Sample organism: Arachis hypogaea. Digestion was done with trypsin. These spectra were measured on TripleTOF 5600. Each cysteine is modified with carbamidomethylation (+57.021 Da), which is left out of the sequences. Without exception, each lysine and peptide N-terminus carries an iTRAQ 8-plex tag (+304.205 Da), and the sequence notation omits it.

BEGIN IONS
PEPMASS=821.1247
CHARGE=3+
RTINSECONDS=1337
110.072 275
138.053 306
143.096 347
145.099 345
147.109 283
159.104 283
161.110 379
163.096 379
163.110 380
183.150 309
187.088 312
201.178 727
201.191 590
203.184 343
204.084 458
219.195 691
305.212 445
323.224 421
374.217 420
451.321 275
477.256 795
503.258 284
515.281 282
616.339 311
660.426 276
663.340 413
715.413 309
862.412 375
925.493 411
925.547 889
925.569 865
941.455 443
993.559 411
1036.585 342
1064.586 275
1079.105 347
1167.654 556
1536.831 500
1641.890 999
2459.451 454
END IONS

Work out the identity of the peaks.
374.217 is y3, 503.258 is y4, 616.339 is y5, 715.413 is y6, 925.547 is y8, 1167.654 is y10, 477.256 is b2, 862.412 is b6, 1536.831 is b9, 1036.585 is y9-H2O, 305.212 is whole tag

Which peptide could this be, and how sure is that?
GDGEAQKLEPLVIEQAR
P(correct): 0.99
Close rivals: none in contention

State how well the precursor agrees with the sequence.
m/z (calc) = 821.1339; error = -11.2 ppm.